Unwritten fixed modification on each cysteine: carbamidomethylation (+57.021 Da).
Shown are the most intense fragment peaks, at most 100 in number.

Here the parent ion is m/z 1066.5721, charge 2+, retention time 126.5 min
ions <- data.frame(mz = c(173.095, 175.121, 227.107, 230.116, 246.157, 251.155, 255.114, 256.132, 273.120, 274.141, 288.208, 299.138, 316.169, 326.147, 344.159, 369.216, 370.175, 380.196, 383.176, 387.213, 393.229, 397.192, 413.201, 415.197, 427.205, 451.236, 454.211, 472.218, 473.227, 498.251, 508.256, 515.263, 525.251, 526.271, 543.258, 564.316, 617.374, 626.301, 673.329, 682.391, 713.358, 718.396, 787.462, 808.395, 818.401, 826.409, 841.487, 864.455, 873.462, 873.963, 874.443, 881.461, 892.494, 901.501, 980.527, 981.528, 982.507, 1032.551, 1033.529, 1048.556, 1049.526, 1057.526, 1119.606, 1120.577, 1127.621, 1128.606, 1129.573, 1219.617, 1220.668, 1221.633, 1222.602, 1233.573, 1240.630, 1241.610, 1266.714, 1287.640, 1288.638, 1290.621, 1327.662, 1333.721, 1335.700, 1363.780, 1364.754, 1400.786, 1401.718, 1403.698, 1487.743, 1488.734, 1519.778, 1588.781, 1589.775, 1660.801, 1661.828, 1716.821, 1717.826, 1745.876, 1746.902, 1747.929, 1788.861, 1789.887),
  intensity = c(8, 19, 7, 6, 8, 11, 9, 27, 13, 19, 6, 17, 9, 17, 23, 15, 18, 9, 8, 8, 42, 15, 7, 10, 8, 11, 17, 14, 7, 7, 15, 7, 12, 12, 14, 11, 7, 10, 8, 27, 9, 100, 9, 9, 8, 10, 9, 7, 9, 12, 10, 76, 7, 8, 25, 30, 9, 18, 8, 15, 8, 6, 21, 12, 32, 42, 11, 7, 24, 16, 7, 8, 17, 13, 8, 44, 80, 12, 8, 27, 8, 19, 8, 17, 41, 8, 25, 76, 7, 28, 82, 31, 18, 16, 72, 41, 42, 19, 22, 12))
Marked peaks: 1240.630 = y10, 564.316 = b5, 251.155 = b2, 451.236 = b4, 380.196 = b3, 1327.662 = y11, 892.494 = b8
Peptide call: IHEAIIQSPPIDYFDVFK (confidence 0.90)
Modifications: none | Calculated monoisotopic mass: 2131.0990 Da | Precursor error: +14.4 ppm | Explained intensity: 4% | Source protein: Damage-control phosphatase ARMT1 (ARMT1, Q9H993) | Organism: Homo sapiens | Observed mass: 2131.130 Da

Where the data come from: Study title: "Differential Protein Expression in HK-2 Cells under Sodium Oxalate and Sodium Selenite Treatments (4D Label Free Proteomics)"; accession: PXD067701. Species: Homo sapiens. Sample details: strain: HK-2; material: cells; treatment: sodium oxalate. The protease used was trypsin. Measured on Q Exactive (HCD).